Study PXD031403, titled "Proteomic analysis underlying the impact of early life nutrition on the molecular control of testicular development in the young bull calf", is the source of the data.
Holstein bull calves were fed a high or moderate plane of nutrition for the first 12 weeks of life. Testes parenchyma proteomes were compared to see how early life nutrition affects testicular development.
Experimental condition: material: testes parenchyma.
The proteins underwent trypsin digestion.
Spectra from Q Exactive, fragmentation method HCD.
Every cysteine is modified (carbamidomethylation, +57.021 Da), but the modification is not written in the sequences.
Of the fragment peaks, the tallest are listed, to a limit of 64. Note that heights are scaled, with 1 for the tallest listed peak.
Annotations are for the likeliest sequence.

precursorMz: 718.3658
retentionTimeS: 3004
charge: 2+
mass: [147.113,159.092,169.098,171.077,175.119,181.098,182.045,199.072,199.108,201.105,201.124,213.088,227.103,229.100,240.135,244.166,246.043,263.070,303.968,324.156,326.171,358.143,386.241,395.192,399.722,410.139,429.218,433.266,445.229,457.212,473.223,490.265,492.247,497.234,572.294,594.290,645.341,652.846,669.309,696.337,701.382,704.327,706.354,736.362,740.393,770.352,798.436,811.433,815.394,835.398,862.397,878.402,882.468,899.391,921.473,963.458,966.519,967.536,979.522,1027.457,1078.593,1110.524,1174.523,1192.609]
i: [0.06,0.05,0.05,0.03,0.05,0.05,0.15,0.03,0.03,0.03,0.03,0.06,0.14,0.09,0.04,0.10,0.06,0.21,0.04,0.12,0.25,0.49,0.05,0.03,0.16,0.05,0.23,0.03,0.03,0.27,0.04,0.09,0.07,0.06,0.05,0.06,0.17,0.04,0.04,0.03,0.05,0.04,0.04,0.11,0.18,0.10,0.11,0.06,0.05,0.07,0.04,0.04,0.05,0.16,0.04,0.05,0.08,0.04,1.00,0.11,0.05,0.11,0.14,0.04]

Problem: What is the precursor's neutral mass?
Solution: It comes to 1434.717 Da, via (m/z − 1.00728) × 2.

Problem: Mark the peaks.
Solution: 147.113 y1 | 169.098 internal PA | 199.108 internal PE-CO | 201.105 a2 | 227.103 internal PE | 229.100 b2 | 240.135 internal PAA | 244.166 y2 | 326.171 internal PEV | 358.143 b3 | 386.241 y4 | 429.218 a4 | 457.212 b4 | 490.265 y11^2+ | 497.234 internal PAADAA | 652.846 y14^2+ | 696.337 b7 | 740.393 y8 | 811.433 y9 | 882.468 y10 | 979.522 y11 | 1078.593 y12

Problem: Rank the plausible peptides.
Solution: MPEVPAAPAADAAPK
Probability correct: 99%
Competing matches: none
Probable co-eluting peptide: DM(+15.99)FQETM(+15.99)EAFR, charge 2, m/z 718.79; its peaks: 175.119 y1 | 263.070 b2 | 410.139 b3 | 770.352 y6 | 899.391 y7 | 1027.457 y8 | 1174.523 y9